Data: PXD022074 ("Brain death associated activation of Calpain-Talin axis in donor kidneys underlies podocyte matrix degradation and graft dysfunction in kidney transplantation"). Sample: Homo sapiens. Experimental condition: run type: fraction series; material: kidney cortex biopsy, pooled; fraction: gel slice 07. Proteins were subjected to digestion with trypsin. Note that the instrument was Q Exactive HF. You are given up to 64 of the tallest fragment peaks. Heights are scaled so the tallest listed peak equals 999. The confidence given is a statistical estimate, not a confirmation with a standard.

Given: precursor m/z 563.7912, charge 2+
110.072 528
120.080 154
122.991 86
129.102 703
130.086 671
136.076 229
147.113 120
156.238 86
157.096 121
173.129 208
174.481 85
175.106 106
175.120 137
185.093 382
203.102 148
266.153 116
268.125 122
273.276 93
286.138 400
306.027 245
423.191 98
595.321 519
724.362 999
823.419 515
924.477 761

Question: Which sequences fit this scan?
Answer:
* TTTVESSFVR (confidence 99%)

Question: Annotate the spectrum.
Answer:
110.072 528 ?
120.080 154 Imm-F
122.991 86 ?
129.102 703 ?
130.086 671 ?
136.076 229 ?
147.113 120 ?
156.238 86 ?
157.096 121 ?
173.129 208 ?
174.481 85 ?
175.106 106 a2
175.120 137 y1
185.093 382 b2-H2O
203.102 148 b2
266.153 116 ?
268.125 122 ?
273.276 93 ?
286.138 400 b3-H2O
306.027 245 ?
423.191 98 ?
595.321 519 y5
724.362 999 y6
823.419 515 y7
924.477 761 y8

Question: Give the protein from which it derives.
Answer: Smoothelin (SMTN, P53814), residues 684 to 693.

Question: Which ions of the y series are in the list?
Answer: y1, y5, y6, y7 and y8.